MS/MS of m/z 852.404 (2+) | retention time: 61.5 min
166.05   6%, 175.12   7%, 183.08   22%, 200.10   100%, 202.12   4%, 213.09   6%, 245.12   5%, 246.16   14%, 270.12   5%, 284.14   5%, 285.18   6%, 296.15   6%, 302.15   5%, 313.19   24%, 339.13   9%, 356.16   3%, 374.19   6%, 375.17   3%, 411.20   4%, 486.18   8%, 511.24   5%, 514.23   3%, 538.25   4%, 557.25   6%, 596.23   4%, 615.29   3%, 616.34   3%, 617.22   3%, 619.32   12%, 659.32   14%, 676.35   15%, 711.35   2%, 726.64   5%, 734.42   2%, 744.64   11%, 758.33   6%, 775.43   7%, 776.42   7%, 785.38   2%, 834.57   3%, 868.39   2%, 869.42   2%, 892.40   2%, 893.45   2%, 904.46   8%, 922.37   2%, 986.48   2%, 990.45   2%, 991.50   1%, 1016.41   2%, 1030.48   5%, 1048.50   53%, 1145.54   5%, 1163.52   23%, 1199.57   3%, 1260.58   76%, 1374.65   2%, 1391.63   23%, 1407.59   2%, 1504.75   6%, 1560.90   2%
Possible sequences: {"AQIMPDGSEVGPFEAR": "very high, 99%"}
PTMs: none | Chemical formula: C73H114N20O25S | Calculated monoisotopic mass: 1702.7985 Da | Bonds covered: 11 of 15 | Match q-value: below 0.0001 | Species: Corynebacterium glutamicum | Precursor neutral mass: 1702.793 Da
Fragment assignments:
175.12 → y1
183.08 → b2-NH3
200.10 → b2
213.09 → internal-PD
246.16 → y2
302.15 → internal-GPF
313.19 → b3
486.18 → internal-PDGSE
619.32 → y5
659.32 → y6-NH3
676.35 → y6
904.46 → y8
991.50 → y9
1030.48 → y10-H2O
1048.50 → y10
1145.54 → y11-H2O
1163.52 → y11
1260.58 → y12
1391.63 → y13

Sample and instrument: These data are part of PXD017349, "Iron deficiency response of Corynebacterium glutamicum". Sample origin: Corynebacterium glutamicum ATCC 13032. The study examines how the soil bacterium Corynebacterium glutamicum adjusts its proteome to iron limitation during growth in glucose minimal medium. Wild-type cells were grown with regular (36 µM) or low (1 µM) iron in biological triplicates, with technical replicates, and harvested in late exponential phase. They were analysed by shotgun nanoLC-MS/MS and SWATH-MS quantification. Conditions of this sample: strain: ATCC 13032; genotype: wild type; material: cells; medium: glucose minimal medium; time: late exponential phase; treatment: regular iron; dose: 36 µM iron. The protease used was trypsin. Instrument: TripleTOF 6600.